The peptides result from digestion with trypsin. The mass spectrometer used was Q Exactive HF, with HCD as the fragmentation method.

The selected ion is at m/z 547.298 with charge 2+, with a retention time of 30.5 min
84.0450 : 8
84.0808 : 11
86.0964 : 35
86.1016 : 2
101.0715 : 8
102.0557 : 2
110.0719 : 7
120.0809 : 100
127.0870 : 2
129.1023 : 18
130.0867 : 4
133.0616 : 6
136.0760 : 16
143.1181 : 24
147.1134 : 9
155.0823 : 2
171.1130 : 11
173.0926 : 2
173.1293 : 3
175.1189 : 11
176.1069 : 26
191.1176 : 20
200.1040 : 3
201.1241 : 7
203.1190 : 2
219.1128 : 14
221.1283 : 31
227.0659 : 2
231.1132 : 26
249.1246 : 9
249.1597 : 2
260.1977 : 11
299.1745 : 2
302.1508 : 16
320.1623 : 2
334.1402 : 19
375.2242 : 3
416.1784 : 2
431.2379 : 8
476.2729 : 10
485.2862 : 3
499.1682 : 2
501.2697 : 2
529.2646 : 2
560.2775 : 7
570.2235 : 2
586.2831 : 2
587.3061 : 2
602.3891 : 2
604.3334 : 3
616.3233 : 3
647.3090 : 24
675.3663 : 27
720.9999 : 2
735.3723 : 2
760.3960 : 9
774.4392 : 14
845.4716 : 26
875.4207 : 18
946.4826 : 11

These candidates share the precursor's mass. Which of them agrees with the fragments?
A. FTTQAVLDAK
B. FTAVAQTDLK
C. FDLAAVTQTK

B, FTAVAQTDLK. Count of matched b and y ions: 3 for A, 10 for B and 1 for C.

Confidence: 99%
Annotation:
84.05	imm Q-NH3
84.08	imm K-NH3
86.10	imm L/I
101.07	imm Q
120.08	imm F
129.10	y1-H2O
130.09	y1-NH3
143.12	internal AV-CO
147.11	y1
155.08	internal TA-H2O
171.11	internal AV
173.09	internal TA
200.10	internal AQ
221.13	a2
231.11	b2-H2O
249.12	b2
260.20	y2
299.17	internal VAQ
302.15	b3-H2O
320.16	b3
375.22	y3
416.18	internal AQTD
476.27	y4
587.31	y5-NH3
604.33	y5
675.37	y6
774.44	y7
845.47	y8
Likely co-fragmented peptide: FADLSEAANR, charge 2, m/z 547.27; its peaks: y1 175.12, b2 219.11, b3 334.14, y4 431.24, y5 560.28, y6 647.31, y7 760.40, y8 875.42